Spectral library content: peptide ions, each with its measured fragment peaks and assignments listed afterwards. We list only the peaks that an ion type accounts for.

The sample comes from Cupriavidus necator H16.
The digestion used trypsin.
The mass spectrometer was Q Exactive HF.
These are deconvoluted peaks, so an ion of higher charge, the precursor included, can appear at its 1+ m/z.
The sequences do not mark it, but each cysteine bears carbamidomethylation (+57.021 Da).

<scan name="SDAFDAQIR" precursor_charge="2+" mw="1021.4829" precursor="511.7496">
<mz>120.081 175.071 175.119 203.067 271.176 274.104 487.297 602.324 749.396 820.435</mz>
<y>999 151 170 222 53 114 140 175 88 69</y>
<annotation>"imm(F)" "a2" "y1" "b2" "y2-NH3" "b3" "y4" "y5" "y6" "y7"</annotation>
</scan>
Certainty: 0.99

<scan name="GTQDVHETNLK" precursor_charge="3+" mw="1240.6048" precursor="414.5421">
<mz>101.071 110.072 129.102 130.086 131.082 141.066 147.113 159.076 198.088 209.142 216.099 237.136 244.093 260.198 267.109 327.129 345.140 366.177 371.199 374.240 384.155 475.286 533.268 533.762 604.327 741.386</mz>
<y>239 999 732 594 832 349 614 349 46 37 105 105 137 132 69 67 63 56 93 48 57 144 44 113 202 114</y>
<annotation>"imm(Q)" "imm(H)" "y1-H2O" "y1-NH3" "a2" "b2-H2O" "y1" "b2" "internal TN-H2O" "internal VH-CO" "internal TN" "internal VH" "internal QD" "y2" "internal HE" "internal TQD-H2O" "internal TQD" "internal VHE" "y6(2+)" "y3" "b4-H2O" "y4" "y9-H2O(2+)" "y9-NH3(2+)" "y5" "y6"</annotation>
</scan>
Certainty: 0.99

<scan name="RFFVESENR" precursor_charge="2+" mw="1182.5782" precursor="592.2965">
<mz>102.056 112.087 120.081 157.109 158.093 175.119 272.136 287.151 289.162 505.238 583.781 679.352 733.349 880.413 895.437 1009.482 1010.448 1027.485 1183.588</mz>
<y>121 240 134 229 148 490 138 108 553 119 128 136 38 134 201 57 59 241 999</y>
<annotation>"imm(E)" "imm(R-NH3)" "imm(F)" "y1-H2O" "y1-NH3" "y1" "y2-NH3" "b2-NH3" "y2" "y4" "precursor-NH3(2+)" "b5" "y6" "y7" "b7" "b8" "y8-NH3" "y8" "precursor"</annotation>
</scan>
Certainty: 0.99